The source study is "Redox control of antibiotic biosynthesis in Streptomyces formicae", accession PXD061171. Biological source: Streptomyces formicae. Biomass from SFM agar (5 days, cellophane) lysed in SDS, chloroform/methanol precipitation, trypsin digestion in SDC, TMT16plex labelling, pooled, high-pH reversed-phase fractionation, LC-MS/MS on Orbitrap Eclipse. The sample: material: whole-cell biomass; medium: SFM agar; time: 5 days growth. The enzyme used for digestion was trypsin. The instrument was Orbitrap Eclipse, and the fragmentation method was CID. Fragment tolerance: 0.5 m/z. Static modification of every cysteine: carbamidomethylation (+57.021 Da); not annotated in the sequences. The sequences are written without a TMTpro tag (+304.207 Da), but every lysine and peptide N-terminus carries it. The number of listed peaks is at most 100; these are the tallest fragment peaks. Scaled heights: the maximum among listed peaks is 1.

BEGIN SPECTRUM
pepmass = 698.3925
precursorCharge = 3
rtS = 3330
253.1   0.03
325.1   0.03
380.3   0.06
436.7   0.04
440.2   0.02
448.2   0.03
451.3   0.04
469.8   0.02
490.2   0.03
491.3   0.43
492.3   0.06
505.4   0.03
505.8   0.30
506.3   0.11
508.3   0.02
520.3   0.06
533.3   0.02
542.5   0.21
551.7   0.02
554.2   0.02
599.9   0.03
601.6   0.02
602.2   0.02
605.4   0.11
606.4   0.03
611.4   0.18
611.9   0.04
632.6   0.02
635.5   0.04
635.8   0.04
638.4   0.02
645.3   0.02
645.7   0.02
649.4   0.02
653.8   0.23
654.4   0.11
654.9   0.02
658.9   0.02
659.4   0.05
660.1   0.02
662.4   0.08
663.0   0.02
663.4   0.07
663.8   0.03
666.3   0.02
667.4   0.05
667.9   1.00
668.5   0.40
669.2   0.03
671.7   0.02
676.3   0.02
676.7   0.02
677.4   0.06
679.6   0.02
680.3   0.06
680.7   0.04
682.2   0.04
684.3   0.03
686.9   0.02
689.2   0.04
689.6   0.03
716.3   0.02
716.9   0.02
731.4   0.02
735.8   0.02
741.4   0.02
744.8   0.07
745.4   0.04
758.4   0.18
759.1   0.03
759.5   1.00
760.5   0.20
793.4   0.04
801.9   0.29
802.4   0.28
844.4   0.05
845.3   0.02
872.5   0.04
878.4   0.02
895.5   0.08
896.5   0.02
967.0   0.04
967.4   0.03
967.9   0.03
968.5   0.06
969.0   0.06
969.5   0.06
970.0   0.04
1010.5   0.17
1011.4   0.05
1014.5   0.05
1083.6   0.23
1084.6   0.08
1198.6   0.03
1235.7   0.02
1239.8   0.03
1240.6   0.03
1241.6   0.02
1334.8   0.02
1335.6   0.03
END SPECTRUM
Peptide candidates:
* ADPAVHDPNLPGPGK - 0.99
Modified residues: only the fixed ones
Calculated mass: 2092.1562 Da
Share of listed intensity explained: 64%
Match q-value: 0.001
Protein match: Glutathione hydrolase proenzyme (KY5_6696, A0A291QJS0)
Position in protein: 443-457
Taxon: Streptomyces formicae
Measured neutral mass: 2092.156 Da
Ion assignments: 451.3 -> y1, 491.3 -> b2, 492.3 -> b2 13C, 505.8 -> b7^2, 508.3 -> y2, 542.5 -> y8^2, 599.9 -> y9^2, 605.4 -> y3, 606.4 -> y3 13C, 611.4 -> b9^2, 662.4 -> y4, 667.9 -> b10^2, 668.5 -> y10^2, 716.3 -> b11^2, 758.4 -> b5, 759.5 -> y5, 760.5 -> y5 13C, 801.9 -> y13^2, 872.5 -> y6, 895.5 -> b6, 896.5 -> b6 13C, 1010.5 -> b7, 1011.4 -> b7 13C, 1083.6 -> y8, 1084.6 -> y8 13C, 1198.6 -> y9, 1334.8 -> b10